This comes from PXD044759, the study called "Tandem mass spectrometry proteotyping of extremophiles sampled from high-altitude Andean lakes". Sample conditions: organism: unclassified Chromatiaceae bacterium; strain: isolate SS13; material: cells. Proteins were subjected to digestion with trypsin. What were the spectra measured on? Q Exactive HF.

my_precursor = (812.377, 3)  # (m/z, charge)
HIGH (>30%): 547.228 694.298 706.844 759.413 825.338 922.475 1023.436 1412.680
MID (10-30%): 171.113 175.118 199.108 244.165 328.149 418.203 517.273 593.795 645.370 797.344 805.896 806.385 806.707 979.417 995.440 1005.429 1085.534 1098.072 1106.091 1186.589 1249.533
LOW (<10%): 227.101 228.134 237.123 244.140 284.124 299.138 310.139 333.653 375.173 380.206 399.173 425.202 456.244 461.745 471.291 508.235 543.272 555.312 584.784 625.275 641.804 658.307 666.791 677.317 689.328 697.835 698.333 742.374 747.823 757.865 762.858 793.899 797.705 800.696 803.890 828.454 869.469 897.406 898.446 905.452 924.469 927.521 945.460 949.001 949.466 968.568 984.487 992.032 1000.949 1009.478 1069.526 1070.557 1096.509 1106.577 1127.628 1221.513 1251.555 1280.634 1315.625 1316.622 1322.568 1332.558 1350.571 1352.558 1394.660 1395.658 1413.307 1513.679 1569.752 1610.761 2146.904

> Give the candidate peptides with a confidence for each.
#1 SRGMDFMPTPETYYNKVNER [99%]

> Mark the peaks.
| m/z | ion |
|---|---|
| 825.338 | b7 |
| 706.844 | y11^2 |
| 1412.680 | y11 |
| 1023.436 | b9 |
| 922.475 | y7 |
| 694.298 | b6 |
| 759.413 | y6 |
| 547.228 | b5 |
| 1085.534 | y8 |
| 1186.589 | y9 |
| 593.795 | y9^2 |
| 517.273 | y4 |
| 797.344 | a7 |
| 806.707 | precursor-NH3^3 |
| 1005.429 | b9-H2O |
| 995.440 | a9 |
| 199.108 | internal PT |
| 645.370 | y5 |
| 418.203 | y3 |
| 175.118 | y1 |
| 328.149 | internal TPE |
| 805.896 | y13^2 |
| 1249.533 | b11 |
| 171.113 | internal PT-CO |
| 1316.622 | y10+i |
| 1315.625 | y10 |
| 227.101 | internal PE |
| 1610.761 | y13 |
| 698.333 | y11-NH3^2 |
| 310.139 | internal TPE-H2O |
| 1395.658 | y11-NH3 |
| 697.835 | y11-H2O^2 |
| 543.272 | y8^2 |
| 1332.558 | b12-H2O |
| 742.374 | y6-NH3 |
| 905.452 | y7-NH3 |
| 1394.660 | y11-H2O |
| 1350.571 | b12 |
| 461.745 | y7^2 |
| 425.202 | internal PTPE |
| 1096.509 | y18^2 |
| 244.140 | b2 |
| 380.206 | y6^2 |
| 625.275 | b11^2 |
| 584.784 | y9-H2O^2 |
| 658.307 | y10^2 |
| 1000.949 | b17-NH3^2 |
| 666.791 | b12-H2O^2 |

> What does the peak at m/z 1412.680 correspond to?
That peak, m/z 1412.680, is y11: the last 11 residues (PETYYNKVNER), charge 1+.